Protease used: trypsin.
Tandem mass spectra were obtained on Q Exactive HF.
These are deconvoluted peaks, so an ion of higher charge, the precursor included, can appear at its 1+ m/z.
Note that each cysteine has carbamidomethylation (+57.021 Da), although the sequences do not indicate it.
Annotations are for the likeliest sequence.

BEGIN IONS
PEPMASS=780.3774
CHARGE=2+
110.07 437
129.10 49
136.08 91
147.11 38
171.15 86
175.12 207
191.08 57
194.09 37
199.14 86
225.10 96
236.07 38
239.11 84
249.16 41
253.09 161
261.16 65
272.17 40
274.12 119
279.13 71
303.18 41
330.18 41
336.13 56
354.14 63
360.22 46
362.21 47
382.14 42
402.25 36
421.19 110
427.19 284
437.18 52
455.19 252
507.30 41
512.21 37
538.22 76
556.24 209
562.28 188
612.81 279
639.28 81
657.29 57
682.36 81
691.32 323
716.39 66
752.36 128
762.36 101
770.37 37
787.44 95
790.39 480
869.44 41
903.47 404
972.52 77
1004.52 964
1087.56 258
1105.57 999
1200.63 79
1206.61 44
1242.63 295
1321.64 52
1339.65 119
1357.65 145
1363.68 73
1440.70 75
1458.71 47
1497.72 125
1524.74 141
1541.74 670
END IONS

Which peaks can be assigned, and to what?
175.12 is y1; 303.18 is y2; 402.25 is y3; 562.28 is y4; 691.32 is y5; 790.39 is y6; 903.47 is y7; 1004.52 is y8; 1105.57 is y9; 1242.63 is y10; 1357.65 is y11; 1458.71 is y12; 455.19 is b4; 556.24 is b5; 657.29 is b6; 770.37 is b7; 869.44 is b8; 1087.56 is y9-H2O; 612.81 is y10-H2O²⁺; 1339.65 is y11-H2O; 1440.70 is y12-H2O; 437.18 is b4-H2O; 538.22 is b5-H2O; 639.28 is b6-H2O; 752.36 is b7-H2O; 427.19 is a4; 225.10 is internal-DH-CO; 239.11 is internal-HT; 253.09 is internal-DH; 336.13 is internal-TDH-H2O; 354.14 is internal-TDH; 110.07 is Imm-H

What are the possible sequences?
TTDHTTLVECVQR
Probability correct: 99%
Competing matches: none

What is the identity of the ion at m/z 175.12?
Peak at m/z 175.12, assigned y1: the last residue (R), charge 1+.

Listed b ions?
b4, b5, b6, b7 and b8.

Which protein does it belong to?
Phosphinothricin N-acetyltransferase (bar, A0ABY3ZBT8), residues 9 to 21.